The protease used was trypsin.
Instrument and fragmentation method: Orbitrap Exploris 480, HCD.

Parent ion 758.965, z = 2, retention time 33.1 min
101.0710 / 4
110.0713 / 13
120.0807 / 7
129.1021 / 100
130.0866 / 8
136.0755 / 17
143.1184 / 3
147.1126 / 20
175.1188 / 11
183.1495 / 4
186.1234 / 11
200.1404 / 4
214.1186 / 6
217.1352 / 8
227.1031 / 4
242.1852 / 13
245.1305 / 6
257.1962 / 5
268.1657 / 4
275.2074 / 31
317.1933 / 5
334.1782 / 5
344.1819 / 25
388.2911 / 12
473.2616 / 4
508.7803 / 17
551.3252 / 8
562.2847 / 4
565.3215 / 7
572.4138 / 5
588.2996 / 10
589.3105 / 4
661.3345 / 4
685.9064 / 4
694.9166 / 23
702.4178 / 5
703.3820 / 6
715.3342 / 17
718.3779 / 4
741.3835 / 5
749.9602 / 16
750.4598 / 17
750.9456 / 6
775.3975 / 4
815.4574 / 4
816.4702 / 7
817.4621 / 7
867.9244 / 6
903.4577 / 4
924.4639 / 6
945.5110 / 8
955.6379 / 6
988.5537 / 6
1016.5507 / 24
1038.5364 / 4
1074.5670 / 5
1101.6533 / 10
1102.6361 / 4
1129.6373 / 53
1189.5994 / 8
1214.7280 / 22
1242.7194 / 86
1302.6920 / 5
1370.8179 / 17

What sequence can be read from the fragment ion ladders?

The precursor at m/z 758.965 with charge 2+ has a neutral mass of 1515.915 Da.

y series from the C-terminal end, starting value H2O + H+ (19.018):
y1 147.1126: +128.0948 = K
y2 275.2074: +128.0948 = K
y3 388.2911: +113.0837 = L/I
y5 572.4138: +184.1227 = a gap (could be A + L/I, in either order)
y ion 955.6379: +383.2241 = a gap that this step does not resolve
Remainder from the last y ion to MH+: 561.28 = a gap that this step does not resolve

For the b series, read from the N-terminus and start from a proton (1.007):
b ion 334.1782: +333.1709 = a gap that this step does not resolve
b ion 562.2847: +228.1065 = a gap (could be D + L/I, or E + V, or M + P, in either order)
b ion 718.3779: +156.0932 = R
b ion 817.4621: +99.0842 = V
b ion 945.5110: +128.0489 = Q
b ion 1016.5507: +71.0397 = A
b ion 1129.6373: +113.0866 = L/I
b ion 1242.7194: +113.0821 = L/I
b ion 1370.8179: +128.0985 = K
Last b ion to MH+ minus water: 128.09 = K

Sequence with mass gaps: {333.1709}{228.1065}RVQALLKK. L stands for leucine or isoleucine, which have the same mass.

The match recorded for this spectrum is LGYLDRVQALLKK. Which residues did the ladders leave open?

- LGY: calculated 333.169, observed 333.1709
- LD: calculated 228.111, observed 228.1065
Peptide mass: 1515.914 Da (calculated).

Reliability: confident, 99%
Explained peaks: y1 at 147.11 | y2 at 275.21 | y3 at 388.29 | y5 at 572.41 | y8 at 955.64 | y12++ at 702.42 | b3 at 334.18 | b5 at 562.28 | b6 at 718.38 | b7 at 817.46 | b8 at 945.51 | b8++ at 473.26 | b9 at 1016.55 | b9++ at 508.78 | b10 at 1129.64 | b10++ at 565.32 | b11 at 1242.72 | b12 at 1370.82 | b12++ at 685.91 | y1-H2O at 129.10 | y1-NH3 at 130.09 | y2-H2O at 257.20 | a2 at 143.12 | a9 at 988.55 | a11 at 1214.73 | parent-H2O++ at 749.96 | parent-NH3++ at 750.46 | internal-LK at 242.19 | imm. Q at 101.07 | imm. Y at 136.08